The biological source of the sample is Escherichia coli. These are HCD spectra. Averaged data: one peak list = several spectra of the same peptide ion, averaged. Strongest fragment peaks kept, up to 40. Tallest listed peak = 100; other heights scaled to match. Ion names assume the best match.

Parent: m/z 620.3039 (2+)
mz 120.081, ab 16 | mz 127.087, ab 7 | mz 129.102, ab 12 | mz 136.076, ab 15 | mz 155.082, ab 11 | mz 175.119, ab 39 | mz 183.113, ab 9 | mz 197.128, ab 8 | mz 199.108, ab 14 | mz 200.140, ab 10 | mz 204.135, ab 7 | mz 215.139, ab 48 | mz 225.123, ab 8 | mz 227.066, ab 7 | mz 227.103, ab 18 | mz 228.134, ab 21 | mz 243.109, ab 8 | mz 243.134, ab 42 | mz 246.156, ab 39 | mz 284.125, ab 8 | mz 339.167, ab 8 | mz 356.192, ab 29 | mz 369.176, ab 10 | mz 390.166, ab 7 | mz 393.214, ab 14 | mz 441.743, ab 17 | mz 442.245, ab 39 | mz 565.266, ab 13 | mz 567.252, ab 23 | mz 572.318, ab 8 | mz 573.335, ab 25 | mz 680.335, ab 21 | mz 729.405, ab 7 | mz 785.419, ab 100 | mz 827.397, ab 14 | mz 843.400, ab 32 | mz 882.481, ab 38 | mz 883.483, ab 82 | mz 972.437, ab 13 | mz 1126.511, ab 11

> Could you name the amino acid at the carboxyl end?
Arginine, symbol R.

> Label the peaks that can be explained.
- y1, 175.119
- y4, 567.252
- y5, 680.335
- y6, 843.400
- y7, 972.437
- y9, 1126.511
- imm Y, 136.076

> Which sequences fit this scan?
IGPEYLYNDR [near certain, 99%]

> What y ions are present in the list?
y1, y4, y5, y6, y7 and y9.

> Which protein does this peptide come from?
Ethanolamine ammonia-lyase large subunit (eutB, P0AEJ6), residues 330 to 339.

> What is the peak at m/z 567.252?
You are looking at y4 at m/z 567.252, which corresponds to the last 4 residues (YNDR), charge 1+.